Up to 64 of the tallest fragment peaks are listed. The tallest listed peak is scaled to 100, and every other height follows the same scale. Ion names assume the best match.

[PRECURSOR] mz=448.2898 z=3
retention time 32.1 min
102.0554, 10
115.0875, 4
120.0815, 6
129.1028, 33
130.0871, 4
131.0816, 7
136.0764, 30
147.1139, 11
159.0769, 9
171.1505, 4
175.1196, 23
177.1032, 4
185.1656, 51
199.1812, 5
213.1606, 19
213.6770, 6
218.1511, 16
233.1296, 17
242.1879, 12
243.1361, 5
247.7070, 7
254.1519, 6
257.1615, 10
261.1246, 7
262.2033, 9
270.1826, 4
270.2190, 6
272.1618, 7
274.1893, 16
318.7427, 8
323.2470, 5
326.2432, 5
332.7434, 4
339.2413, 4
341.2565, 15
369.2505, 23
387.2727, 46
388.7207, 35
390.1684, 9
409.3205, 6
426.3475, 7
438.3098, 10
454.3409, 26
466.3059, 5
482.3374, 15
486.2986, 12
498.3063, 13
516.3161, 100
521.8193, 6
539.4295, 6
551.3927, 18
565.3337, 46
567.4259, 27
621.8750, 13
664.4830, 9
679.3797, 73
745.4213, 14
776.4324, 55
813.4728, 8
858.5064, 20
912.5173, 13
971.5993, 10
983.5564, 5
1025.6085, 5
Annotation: 102.0554 -> imm(E); 136.0764 -> imm(Y); 175.1196 -> y1; 185.1656 -> int. VI-CO; 213.1606 -> int. VI; 233.1296 -> int. PY-CO; 242.1879 -> b2; 243.1361 -> int. EI; 257.1615 -> y2-NH3; 261.1246 -> int. PY; 274.1893 -> y2; 323.2470 -> b3-H2O; 326.2432 -> int. VIL; 332.7434 -> b6 2+; 341.2565 -> b3; 387.2727 -> y3; 388.7207 -> y6 2+; 390.1684 -> int. PYE; 426.3475 -> a4; 454.3409 -> b4; 498.3063 -> y4-H2O; 516.3161 -> y4; 539.4295 -> a5; 567.4259 -> b5; 664.4830 -> b6; 679.3797 -> y5; 776.4324 -> y6
Sequences that fit: {"LKVILPYEIVR": "99%"}
Monoisotopic mass: 1341.8384 Da
Precursor mass error: +6.8 ppm
Explained intensity: 62%
Backbone bonds with an ion: 9 of 10
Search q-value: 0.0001

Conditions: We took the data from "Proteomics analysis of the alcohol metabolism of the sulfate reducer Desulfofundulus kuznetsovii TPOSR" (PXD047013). The biological material was derived from Desulfofundulus sp. TPOSR. The enzyme used for digestion was trypsin. Measured on Orbitrap Exploris 480 (HCD).